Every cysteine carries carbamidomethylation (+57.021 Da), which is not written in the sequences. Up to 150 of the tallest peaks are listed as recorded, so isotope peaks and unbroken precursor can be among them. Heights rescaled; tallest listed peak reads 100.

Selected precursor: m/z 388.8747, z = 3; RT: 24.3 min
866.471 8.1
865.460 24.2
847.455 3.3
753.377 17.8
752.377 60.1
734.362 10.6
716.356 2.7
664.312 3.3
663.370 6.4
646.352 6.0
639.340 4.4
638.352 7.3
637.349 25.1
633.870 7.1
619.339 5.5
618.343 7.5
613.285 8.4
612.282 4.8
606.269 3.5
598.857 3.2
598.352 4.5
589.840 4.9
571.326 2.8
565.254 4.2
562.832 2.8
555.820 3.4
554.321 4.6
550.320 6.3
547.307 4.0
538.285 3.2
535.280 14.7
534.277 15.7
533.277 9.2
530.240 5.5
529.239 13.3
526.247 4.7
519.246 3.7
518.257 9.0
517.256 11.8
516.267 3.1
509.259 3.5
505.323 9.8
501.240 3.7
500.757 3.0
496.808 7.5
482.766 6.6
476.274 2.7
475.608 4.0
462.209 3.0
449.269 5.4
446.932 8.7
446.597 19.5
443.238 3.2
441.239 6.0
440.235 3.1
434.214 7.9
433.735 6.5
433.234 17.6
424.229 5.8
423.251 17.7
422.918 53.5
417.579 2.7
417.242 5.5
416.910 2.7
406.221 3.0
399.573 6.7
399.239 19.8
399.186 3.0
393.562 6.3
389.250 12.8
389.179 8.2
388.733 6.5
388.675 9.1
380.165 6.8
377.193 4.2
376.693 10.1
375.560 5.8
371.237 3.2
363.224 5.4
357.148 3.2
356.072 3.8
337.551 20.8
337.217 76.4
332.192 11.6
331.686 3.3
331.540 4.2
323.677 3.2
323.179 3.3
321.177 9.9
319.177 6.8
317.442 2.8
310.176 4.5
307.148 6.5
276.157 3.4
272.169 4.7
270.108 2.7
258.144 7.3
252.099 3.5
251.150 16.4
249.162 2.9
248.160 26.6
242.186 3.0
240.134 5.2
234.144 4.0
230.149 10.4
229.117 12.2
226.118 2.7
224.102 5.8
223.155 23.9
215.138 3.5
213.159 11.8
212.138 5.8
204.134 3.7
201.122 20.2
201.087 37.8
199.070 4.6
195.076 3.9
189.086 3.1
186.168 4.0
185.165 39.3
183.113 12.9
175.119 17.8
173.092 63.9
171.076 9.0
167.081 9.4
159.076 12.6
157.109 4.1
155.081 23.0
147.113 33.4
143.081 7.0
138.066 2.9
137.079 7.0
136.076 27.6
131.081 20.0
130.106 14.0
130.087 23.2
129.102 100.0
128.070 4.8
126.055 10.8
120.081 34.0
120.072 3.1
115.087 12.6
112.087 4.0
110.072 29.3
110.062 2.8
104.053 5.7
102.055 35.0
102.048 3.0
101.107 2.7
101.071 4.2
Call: AEVLDSTKSSK
Chance of being right: 99%
Close rivals: none
Monoisotopic mass: 1163.6034 Da
Precursor mass error: -1.0 ppm
Share of listed intensity explained: 34%
Backbone bonds with an ion: 9 of 10
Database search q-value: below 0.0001
Protein match: Cytochrome b-c1 complex subunit Rieske, mitochondrial (Uqcrfs1, Q9CR68)
Protein positions: 94-104
Organism: Mus musculus
Residues the ladder does not order: A1-E2
Fragment ions:
y1-H2O: 129.102
a2: 173.092
y7: 752.377
b2: 201.087
Imm-E: 102.055
y1: 147.113
y6: 637.349
y8: 865.460
y1-NH3: 130.087
y7 isotope: 753.377
y8++: 433.234
y1-H2O isotope: 130.106
y7-H2O: 734.362
y7++: 376.693
y3: 321.177
y6 isotope: 638.352
y6++: 319.177
y9++: 482.766
y8++ isotope: 433.735
y5: 550.320
y8-H2O++: 424.229
y4: 449.269
y6-H2O++: 310.176
y7++ isotope: 377.193
y2: 234.144
b10-NH3++: 501.240
y8-H2O: 847.455
y10-H2O++: 538.285
Imm-K: 101.107

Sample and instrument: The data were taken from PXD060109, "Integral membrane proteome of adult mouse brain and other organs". The sample analysed here came from Mus musculus. Conditions of this sample: genotype: wild type; material: heart; extract: integral membrane fraction (carbonate-extracted); time: adult. Peptides were produced with trypsin as the protease.